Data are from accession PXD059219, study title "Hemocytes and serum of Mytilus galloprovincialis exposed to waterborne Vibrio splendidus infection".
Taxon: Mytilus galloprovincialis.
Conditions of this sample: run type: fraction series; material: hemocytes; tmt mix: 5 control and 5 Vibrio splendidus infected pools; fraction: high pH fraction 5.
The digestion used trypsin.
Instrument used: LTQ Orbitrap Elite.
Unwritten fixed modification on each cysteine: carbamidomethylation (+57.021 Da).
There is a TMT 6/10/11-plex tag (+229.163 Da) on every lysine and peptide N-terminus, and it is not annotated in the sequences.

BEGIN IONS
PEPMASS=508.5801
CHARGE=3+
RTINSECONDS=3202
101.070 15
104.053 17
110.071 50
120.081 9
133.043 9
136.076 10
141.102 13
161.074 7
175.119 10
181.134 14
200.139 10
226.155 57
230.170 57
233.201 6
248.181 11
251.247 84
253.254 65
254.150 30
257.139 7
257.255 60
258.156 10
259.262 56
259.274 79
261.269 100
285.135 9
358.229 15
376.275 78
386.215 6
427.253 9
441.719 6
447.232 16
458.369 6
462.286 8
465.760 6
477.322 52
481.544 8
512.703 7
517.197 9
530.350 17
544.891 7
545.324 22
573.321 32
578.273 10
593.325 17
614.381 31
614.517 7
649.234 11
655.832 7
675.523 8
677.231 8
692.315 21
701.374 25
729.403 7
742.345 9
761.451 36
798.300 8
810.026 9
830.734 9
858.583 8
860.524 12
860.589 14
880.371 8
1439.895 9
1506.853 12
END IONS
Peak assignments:
| m/z | ion |
|---|---|
| 175.119 | y1+ +R |
| 447.232 | y4+ +GNT |
| 578.273 | y5+ +M |
| 692.315 | y6+ +N |
| 880.371 | y8+ +GM |
| 358.229 | b2+ +GA |
| 573.321 | b4+ +SQ |
| 701.374 | b6+ +AG |
| 258.156 | y2-H2O+ |
| 427.253 | b3-H2O+ |
| 545.324 | a4+ |
| 101.070 | Imm-Q |
| 104.053 | Imm-M |
| 230.170 | whole tag |
Best match: GASQAGMNMGNTR
Estimated probability: 90%
Molecular formula: C56[13C]4H103N20[15N]O21S2; Error: +0.1 ppm; Explained intensity: 19%; Order taken from the database: G1-A2, S3-Q4, G10-T12